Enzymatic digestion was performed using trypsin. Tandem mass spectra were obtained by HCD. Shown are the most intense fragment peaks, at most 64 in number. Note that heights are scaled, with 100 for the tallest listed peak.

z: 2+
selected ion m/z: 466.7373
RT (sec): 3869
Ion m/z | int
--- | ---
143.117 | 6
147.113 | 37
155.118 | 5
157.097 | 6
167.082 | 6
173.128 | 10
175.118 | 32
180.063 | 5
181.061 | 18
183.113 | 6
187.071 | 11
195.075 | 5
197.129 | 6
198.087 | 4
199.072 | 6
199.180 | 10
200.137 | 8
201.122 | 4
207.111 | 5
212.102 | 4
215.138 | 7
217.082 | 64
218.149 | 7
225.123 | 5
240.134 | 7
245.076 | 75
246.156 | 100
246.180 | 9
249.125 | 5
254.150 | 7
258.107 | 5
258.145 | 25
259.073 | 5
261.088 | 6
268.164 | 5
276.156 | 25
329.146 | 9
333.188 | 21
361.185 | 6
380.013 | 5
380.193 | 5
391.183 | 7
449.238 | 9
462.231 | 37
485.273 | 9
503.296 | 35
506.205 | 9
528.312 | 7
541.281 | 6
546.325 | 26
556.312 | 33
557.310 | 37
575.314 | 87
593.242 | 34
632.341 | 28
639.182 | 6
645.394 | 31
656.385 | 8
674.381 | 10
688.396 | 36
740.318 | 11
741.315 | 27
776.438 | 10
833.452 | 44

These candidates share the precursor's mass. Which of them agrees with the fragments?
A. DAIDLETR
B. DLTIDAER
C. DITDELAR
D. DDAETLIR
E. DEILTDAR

Option E.

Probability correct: 99%
Annotated peaks: 246.156 y2, 575.314 y5, 245.076 b2, 217.082 a2, 462.231 y4, 557.310 y5-18, 688.396 y6, 175.118 y1, 187.071 internal-DA, 215.138 internal-LT, 361.185 y3, 197.129 internal-LT-18
Probably co-isolated: VGMVNTLAK/2 at m/z 466.77, with 147.113 y1, 157.097 b2, 218.149 y2, 546.325 y5, 645.394 y6, 776.438 y7, 833.452 y8